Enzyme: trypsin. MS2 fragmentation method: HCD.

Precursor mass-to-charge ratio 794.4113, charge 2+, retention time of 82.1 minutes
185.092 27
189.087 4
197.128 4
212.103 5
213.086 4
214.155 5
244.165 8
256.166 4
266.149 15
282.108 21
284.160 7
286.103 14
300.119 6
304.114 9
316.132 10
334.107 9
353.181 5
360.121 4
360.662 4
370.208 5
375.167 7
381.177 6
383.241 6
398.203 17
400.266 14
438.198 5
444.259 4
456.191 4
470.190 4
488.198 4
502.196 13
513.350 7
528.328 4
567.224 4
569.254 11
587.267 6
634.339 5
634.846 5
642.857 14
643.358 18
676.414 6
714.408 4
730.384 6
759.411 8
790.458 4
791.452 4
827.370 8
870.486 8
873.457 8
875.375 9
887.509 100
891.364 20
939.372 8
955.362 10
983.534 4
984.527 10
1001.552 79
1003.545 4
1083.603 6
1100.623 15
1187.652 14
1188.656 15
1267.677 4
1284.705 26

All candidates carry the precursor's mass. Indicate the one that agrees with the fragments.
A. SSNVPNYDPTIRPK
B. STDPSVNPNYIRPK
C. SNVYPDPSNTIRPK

Select B (STDPSVNPNYIRPK). Totals of matched b and y ions: 3 for A, 16 for B and 3 for C.

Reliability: 99%
Marked peaks:
- 185.092: internal PS
- 189.087: b2
- 212.103: internal NP
- 213.086: internal DP
- 244.165: y2
- 266.149: internal PSV-H2O
- 282.108: internal DPS-H2O
- 284.160: internal PSV
- 286.103: b3-H2O
- 300.119: internal DPS
- 304.114: b3
- 375.167: internal PNY
- 383.241: y3-NH3
- 398.203: internal PSVN
- 400.266: y3
- 444.259: y7++
- 470.190: b5-H2O
- 488.198: b5
- 513.350: y4
- 569.254: b6-H2O
- 587.267: b6
- 634.339: y11-NH3++
- 634.846: y11-NH3++ 13C
- 642.857: y11++
- 643.358: y11++ 13C
- 676.414: y5
- 790.458: y6
- 870.486: y7-NH3
- 887.509: y7
- 984.527: y8-NH3
- 1001.552: y8
- 1083.603: y9-NH3
- 1100.623: y9
- 1187.652: y10
- 1188.656: y10 13C
- 1267.677: y11-NH3
- 1284.705: y11